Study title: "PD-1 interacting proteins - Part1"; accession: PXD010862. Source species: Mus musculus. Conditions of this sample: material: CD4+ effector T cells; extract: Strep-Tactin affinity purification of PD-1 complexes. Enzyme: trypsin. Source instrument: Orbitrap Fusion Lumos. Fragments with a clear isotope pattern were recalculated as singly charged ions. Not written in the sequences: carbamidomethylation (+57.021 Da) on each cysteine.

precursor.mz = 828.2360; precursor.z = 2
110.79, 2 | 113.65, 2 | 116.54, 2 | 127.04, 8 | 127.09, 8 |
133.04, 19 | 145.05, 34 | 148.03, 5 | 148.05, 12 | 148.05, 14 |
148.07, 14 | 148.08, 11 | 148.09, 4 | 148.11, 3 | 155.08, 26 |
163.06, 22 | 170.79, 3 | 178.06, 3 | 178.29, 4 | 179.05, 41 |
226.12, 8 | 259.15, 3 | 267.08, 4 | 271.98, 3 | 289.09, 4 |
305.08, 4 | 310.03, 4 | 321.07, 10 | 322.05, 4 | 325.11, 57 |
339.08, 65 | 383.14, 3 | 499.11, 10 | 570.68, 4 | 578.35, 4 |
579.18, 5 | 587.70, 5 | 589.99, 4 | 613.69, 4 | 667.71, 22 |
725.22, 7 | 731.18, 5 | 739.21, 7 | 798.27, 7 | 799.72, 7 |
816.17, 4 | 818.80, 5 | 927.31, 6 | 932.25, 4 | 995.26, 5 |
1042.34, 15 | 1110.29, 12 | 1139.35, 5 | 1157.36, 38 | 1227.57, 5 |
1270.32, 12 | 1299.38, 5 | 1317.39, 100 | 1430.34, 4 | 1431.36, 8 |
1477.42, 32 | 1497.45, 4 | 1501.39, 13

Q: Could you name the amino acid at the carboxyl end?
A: Cysteine, C.

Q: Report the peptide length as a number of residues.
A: A total of 13 residues.

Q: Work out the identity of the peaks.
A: a2 (127.09), immonium C(cam) (133.04), b2 (155.08), y1 (179.05), b3 (226.12), y2-18 (321.07), y2 (339.08), y3 (499.11), b10(2+) (579.18), b12(2+) (739.21), b7 (798.27), y12(2+) (799.72), b8 (927.31), y7 (995.26), b9 (1042.34), y8 (1110.29), b10-18 (1139.35), b10 (1157.36), y9 (1270.32), b11-18 (1299.38), b11 (1317.39), y10 (1430.34), b12 (1477.42), y11 (1501.39)

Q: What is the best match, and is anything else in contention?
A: GPACCDHEDDCCC
How sure: 99%
Next best: n/a

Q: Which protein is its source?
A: KPRP N-terminal and LCE C-terminal like protein (Kplce, G5E8Z3), residues 268 to 280.

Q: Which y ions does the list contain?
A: y1, y2, y3, y7, y8, y9, y10, y11 and y12.

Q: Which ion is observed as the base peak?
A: It is b11 at m/z 1317.39: the first 11 residues (GPACCDHEDDC), charge 1+.

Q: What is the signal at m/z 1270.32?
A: m/z 1270.32 is due to y9, that is, the last 9 residues (CDHEDDCCC), charge 1+.